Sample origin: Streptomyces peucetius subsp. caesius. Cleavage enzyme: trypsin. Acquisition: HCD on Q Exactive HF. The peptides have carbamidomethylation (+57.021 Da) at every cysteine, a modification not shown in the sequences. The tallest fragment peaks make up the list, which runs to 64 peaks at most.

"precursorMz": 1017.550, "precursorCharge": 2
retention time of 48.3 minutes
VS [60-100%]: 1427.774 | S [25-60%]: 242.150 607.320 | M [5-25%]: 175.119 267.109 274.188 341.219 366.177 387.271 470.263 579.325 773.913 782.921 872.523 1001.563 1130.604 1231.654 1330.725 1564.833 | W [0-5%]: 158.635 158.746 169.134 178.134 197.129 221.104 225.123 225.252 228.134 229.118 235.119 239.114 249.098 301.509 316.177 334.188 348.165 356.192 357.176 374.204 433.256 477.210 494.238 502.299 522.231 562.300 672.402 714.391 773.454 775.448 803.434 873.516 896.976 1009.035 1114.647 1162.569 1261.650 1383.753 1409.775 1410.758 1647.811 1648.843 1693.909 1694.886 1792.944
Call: LQVEHPVTEEVTGIDLVR (0.99)
Mods: none | Monoisotopic mass: 2033.0793 Da | Matched intensity: 88% | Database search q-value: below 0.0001 | From protein: biotin carboxylase (OGH68_23045, A0ABY6IAS3) | Neutral mass: 2033.085 Da
Matched peaks:
internal PV-CO	169.134
y1	175.119
internal PV	197.129
b2-NH3	225.123
internal QV	228.134
internal VE	229.118
internal HP	235.119
internal EH-CO	239.114
b2	242.150
internal EH-H2O	249.098
internal EH	267.109
y2	274.188
internal HPV	334.188
b3	341.219
internal VEH-H2O	348.165
internal QVE	357.176
internal VEH	366.177
y3	387.271
b4	470.263
internal QVEH	494.238
y4	502.299
a5	579.325
b5	607.320
y6	672.402
y13^2	714.391
y7	773.454
y14-H2O^2	773.913
a7	775.448
y14^2	782.921
b7	803.434
y8	872.523
y16^2	896.976
y9	1001.563
p-NH3^2	1009.035
y10	1130.604
b10	1162.569
y11	1231.654
b11	1261.650
y12	1330.725
y13-H2O	1409.775
y13-NH3	1410.758
y13	1427.774
y14	1564.833
b15	1647.811
y16	1792.944